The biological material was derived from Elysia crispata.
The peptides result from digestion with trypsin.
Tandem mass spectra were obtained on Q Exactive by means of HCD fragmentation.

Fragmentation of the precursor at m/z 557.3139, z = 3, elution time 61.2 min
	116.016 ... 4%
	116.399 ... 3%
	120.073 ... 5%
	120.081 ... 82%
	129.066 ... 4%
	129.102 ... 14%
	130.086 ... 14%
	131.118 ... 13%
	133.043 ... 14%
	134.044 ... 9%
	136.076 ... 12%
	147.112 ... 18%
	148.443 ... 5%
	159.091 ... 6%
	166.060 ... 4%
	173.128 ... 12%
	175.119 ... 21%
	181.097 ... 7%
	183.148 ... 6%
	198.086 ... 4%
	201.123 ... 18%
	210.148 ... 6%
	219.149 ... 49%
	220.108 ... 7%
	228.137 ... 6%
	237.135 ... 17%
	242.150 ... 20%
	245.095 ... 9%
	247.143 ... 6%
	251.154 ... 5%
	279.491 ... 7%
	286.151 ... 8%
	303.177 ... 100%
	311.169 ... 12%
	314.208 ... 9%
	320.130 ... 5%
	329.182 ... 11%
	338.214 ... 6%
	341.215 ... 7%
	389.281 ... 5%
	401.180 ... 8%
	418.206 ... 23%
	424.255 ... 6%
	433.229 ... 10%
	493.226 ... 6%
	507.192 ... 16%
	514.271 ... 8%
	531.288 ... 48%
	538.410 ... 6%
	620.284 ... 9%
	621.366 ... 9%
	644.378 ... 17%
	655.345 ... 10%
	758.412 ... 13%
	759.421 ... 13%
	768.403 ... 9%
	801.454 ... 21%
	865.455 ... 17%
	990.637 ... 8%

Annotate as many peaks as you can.
m/z 175.119: y1 +R
m/z 303.177: y2 +Q
m/z 418.206: y3 +D
m/z 531.288: y4 +I
m/z 644.378: y5 +L
m/z 758.412: y6 +N
m/z 242.150: b2 +LQ
m/z 329.182: b3 +S
m/z 286.151: y2-NH3
m/z 401.180: y3-NH3
m/z 311.169: b3-H2O
m/z 424.255: b4-H2O
m/z 314.208: int SLL
m/z 341.215: int NLI

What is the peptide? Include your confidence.
LQSLLATGQNLIDQR (0.99)

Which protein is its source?
Spectrin alpha chain (RRG08_019058, A0AAE1A5N0), residues 1586 to 1600.

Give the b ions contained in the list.
b2 and b3.

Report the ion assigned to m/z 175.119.
The peak at m/z 175.119 is y1: the last residue (R), charge 1+.

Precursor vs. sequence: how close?
Taking 557.3126 as the calculated m/z, the error equals +2.4 ppm.